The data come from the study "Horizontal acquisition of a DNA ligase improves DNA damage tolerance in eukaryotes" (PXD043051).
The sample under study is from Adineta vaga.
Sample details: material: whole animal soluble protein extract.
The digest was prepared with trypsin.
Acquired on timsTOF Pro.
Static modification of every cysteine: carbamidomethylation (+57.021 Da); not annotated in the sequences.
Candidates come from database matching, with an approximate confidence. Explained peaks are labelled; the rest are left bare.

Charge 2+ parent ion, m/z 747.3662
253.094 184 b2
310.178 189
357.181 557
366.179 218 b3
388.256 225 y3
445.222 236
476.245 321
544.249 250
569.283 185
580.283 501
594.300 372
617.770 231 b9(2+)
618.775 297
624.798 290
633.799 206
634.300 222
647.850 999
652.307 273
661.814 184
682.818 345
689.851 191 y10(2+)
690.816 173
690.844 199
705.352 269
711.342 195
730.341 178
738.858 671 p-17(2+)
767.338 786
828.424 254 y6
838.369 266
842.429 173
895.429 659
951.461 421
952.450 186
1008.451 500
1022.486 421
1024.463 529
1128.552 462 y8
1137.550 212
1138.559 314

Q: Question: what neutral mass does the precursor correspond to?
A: That works out to 1492.718 Da: (m/z − 1.00728) × 2.

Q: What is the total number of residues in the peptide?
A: 11 amino acid residues.

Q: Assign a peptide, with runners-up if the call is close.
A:
1) DHIHYNYYQLK 0.98